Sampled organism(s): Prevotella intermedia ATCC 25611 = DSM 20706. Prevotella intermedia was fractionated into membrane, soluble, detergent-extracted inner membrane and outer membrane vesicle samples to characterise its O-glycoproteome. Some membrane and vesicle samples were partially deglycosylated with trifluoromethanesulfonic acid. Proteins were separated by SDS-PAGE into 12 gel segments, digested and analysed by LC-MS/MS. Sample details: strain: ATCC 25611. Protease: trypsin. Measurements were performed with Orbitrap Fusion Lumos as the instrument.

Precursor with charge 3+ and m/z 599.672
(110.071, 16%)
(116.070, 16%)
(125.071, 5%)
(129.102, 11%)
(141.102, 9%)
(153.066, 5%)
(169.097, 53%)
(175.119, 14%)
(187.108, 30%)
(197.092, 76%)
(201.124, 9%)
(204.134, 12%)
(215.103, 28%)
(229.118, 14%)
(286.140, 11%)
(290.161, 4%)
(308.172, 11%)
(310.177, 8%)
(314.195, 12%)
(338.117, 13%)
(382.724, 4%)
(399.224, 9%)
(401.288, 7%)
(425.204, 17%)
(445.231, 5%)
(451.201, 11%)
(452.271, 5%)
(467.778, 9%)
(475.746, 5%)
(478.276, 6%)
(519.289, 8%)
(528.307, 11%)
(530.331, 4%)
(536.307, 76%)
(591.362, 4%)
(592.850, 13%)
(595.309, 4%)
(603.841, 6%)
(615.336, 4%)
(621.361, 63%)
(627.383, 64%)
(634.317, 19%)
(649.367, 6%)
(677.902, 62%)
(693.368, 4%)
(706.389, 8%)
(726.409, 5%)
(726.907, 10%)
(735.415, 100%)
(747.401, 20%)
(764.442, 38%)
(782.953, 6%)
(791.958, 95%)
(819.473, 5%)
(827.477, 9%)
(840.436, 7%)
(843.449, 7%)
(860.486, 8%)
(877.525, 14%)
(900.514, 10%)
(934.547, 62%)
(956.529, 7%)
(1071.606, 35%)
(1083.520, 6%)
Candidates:
1) [Acetyl]-TAIDLGIHGLHPELIR 70%
Assignments:
y13²⁺	735.415
y14²⁺	791.958
b2-H2O	197.092
y9²⁺	536.307
y5	627.383
y11²⁺	621.361
y12²⁺	677.902
y8	934.547
y6	764.442
y9	1071.606
a2	187.108
b2	215.103
b4-H2O	425.204
a1	116.070
immonium H	110.071
internal ID	229.118
y7	877.525
y1	175.119
y10²⁺	592.850
y5²⁺	314.195
internal GIH	308.172
y14³⁺	528.307
internal DLG	286.140
y13-NH3²⁺	726.907
internal IDLG	399.224
internal ID-CO	201.124
y15²⁺	827.477
y8²⁺	467.778
b3-H2O	310.177
y3	401.288
y14-H2O²⁺	782.953
b7	726.409
internal HGLH	445.231
b6-H2O	595.309
y6²⁺	382.724
y4	530.331